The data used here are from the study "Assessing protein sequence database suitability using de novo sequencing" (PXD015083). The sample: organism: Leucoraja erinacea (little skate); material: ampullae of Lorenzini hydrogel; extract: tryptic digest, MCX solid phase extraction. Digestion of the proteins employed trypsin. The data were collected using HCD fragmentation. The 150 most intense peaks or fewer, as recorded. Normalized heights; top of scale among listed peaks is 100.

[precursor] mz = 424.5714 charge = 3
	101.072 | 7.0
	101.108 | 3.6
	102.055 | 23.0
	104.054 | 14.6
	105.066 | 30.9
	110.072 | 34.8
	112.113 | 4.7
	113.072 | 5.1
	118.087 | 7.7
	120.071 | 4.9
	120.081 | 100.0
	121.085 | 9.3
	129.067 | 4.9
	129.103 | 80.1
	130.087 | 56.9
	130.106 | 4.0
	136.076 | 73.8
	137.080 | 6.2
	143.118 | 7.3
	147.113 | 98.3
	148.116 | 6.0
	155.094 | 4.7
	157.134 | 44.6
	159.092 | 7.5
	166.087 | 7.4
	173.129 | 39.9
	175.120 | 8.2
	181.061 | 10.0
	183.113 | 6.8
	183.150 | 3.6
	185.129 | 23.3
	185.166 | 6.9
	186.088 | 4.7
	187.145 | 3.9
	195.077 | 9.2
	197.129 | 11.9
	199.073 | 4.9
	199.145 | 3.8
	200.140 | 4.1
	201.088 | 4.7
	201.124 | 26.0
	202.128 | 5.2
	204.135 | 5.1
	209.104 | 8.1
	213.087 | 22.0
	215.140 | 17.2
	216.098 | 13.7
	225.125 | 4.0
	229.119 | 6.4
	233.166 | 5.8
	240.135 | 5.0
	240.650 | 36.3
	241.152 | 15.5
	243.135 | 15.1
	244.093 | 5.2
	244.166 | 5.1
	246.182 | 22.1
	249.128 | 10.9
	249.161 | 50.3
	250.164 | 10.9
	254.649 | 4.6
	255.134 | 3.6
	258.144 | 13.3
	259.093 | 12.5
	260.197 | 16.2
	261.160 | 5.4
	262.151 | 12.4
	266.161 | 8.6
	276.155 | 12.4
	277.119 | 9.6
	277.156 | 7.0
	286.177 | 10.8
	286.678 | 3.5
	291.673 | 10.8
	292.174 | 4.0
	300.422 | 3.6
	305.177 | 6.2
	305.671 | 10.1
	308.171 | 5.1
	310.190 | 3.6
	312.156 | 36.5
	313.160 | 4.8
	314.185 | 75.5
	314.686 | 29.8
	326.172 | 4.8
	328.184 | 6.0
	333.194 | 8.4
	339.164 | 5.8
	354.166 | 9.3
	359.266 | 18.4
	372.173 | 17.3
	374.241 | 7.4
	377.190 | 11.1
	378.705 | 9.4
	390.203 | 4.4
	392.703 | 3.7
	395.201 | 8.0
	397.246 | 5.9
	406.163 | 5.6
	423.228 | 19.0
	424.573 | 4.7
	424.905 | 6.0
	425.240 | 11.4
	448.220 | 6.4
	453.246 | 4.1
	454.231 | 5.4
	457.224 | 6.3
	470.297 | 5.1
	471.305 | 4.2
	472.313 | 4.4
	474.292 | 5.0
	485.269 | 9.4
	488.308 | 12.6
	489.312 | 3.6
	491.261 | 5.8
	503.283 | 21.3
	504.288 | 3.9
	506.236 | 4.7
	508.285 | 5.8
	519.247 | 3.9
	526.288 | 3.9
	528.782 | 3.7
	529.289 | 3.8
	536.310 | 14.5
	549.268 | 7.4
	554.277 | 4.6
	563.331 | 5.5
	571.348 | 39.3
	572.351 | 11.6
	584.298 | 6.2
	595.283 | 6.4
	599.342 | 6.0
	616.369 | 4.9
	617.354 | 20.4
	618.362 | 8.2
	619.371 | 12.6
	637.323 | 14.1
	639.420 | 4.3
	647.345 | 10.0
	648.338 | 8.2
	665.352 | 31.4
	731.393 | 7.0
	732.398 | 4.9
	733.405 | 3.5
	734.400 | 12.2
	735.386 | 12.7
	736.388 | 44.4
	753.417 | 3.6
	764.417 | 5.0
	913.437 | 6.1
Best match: not identified